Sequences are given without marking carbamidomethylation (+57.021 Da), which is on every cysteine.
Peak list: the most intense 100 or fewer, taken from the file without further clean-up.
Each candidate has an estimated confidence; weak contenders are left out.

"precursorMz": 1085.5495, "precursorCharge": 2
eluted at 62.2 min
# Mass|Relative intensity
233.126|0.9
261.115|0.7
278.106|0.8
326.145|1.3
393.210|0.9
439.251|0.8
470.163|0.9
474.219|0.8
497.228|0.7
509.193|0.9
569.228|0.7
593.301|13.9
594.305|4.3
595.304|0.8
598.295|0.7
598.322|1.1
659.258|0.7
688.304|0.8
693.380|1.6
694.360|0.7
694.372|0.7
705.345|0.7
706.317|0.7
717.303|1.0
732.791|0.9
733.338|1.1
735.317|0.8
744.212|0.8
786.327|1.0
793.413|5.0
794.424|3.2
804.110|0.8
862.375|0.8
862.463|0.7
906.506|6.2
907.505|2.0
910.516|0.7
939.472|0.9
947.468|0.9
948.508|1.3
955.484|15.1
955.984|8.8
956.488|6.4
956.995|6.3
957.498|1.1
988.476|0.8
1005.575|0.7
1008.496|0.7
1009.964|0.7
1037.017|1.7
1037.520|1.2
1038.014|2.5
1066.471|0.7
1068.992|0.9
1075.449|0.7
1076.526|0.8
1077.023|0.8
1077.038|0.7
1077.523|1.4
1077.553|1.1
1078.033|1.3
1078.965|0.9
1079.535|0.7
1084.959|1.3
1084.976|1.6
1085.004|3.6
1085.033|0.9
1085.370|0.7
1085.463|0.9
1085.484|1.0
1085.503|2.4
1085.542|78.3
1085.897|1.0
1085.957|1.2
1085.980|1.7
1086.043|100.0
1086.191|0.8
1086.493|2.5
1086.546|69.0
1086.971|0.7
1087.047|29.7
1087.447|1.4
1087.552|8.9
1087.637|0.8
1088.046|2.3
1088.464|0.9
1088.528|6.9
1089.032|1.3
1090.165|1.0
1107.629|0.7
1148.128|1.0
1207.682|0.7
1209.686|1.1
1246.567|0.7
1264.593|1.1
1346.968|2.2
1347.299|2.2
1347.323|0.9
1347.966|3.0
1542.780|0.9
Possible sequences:
1. PYPNNFETTTVITVPTGYR, near certain, 99%
Mods: none; Elemental formula: C99H148N24O31; Error: +4.7 ppm; Matched intensity: 37%; Backbone bonds with an ion: 9 of 18; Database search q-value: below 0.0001; Source protein: Complement C1r subcomponent (C1R, P00736); Order not fixed by the main ion series: P3-F6, T13-V14, P15-R19
Peaks accounted for: a2 at 233.13 | int(PNN) at 326.15 | b5-NH3 at 569.23 | y5 at 593.30 | y5 iso1 at 594.31 | y5 iso2 at 595.30 | b6 at 733.34 | y7 at 793.41 | y7 iso1 at 794.42 | b7 at 862.38 | y8 at 906.51 | y8 iso1 at 907.51 | y17++ at 955.48 | y17++ iso1 at 955.98 | y17++ iso2 at 956.49 | y17++ iso3 at 957.00 | y9 at 1005.58 | y18++ at 1037.02 | y18++ iso1 at 1037.52 | y18++ iso2 at 1038.01 | p-H2O++ at 1076.53 | p-H2O++ iso1 at 1077.02 | p-H2O++ iso2 at 1077.52 | p-H2O++ iso3 at 1078.03 | p++ at 1085.54 | y11 at 1207.68 | b11-H2O at 1246.57 | b11 at 1264.59

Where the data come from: The sample is from Homo sapiens. Sample conditions: material: esophagogastric junction tissue. Proteolysis was carried out with trypsin. Acquisition instrument: autoflex.